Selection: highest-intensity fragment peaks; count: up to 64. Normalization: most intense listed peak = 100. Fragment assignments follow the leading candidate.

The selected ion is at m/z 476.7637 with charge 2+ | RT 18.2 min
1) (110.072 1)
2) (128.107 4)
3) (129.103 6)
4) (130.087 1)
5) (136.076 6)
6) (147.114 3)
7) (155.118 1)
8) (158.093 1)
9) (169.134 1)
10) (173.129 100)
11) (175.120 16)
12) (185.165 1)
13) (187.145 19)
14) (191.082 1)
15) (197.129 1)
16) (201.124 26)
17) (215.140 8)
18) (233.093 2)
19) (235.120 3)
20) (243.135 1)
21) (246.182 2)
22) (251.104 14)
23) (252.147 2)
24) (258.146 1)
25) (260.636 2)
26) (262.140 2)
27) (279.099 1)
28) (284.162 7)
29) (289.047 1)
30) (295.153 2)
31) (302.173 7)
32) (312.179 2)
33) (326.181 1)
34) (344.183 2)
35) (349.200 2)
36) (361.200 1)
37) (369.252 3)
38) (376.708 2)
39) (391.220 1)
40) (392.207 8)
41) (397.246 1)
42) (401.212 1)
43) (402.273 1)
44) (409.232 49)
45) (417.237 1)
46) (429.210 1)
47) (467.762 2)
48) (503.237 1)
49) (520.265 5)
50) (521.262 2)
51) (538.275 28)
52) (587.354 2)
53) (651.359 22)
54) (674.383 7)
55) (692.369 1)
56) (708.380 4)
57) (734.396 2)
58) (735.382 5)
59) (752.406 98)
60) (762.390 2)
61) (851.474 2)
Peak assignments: y1 +R (175.120), y2 +H (312.179), y3 +P (409.232), y4 +E (538.275), y5 +I (651.359), y5²⁺ (326.181), y6 +T (752.406), y6²⁺ (376.708), y7 +V (851.474), b2 +TV (201.124), b3 +T (302.173), y1-NH3 (158.093), y2-NH3 (295.153), y3-H2O (391.220), y3-NH3 (392.207), y4-H2O (520.265), y4-H2O²⁺ (260.636), y6-H2O (734.396), y6-NH3 (735.382), y7-H2O²⁺ (417.237), b3-H2O (284.162), b4-H2O (397.246), a2 (173.129), precursor-H2O²⁺ (467.762), int(TI-CO) (187.145), int(TI-H2O) (197.129), int(TI) (215.140), int(PH) (235.120), int(IE) (243.135), int(TIE) (344.183), immonium H (110.072)
Sequence: TVTIEPHR
Confidence in the match: confident
Lower-ranked matches: none close
Modifications: none
Formula: C41H69N13O13
Matched intensity: 84%
Bonds covered: 7 of 7
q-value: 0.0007
Source protein: rRNA 2'-O-methyltransferase fibrillarin (Fib, Q9W1V3)
Residues: 110-117
Organism: Drosophila melanogaster
Precursor neutral mass: 951.513 Da
Residues whose order the peaks leave open: none

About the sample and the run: Organism(s): Drosophila melanogaster. Enzyme: trypsin.